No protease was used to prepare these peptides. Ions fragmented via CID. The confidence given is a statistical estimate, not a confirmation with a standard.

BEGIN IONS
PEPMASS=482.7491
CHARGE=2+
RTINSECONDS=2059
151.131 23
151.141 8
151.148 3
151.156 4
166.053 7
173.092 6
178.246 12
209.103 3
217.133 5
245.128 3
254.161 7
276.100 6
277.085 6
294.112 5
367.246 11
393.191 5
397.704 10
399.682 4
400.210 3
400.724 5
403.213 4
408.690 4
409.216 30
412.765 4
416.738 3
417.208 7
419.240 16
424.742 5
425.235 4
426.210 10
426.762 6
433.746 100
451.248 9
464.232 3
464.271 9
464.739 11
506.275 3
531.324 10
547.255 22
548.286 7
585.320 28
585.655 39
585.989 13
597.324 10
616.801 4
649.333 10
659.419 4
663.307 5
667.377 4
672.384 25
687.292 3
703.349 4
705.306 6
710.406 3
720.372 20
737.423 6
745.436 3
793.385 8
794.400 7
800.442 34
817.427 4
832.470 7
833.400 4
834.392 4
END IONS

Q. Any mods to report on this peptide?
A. The answer is no.

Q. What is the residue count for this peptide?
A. Length: 9 residues.

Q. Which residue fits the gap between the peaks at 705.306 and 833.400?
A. Here the gap is 128.094, a match for lysine (K) with its residue mass of 128.095.

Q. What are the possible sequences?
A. FPATGCQKL
How sure: confident, 99%
Close rivals: none

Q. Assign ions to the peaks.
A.
548.286 y5
649.333 y6
720.372 y7
817.427 y8
409.216 y8^2
245.128 b2
417.208 b4
705.306 b7
833.400 b8
703.349 y7-NH3
400.210 y8-H2O^2
687.292 b7-H2O
408.690 b8-NH3^2
217.133 a2
Likely co-fragmented peptide: LPHAPGVQM(ox) [z=2] - y1 166.053, y2 294.112, b4 419.240, y5 547.255, b7 672.384, b8 800.442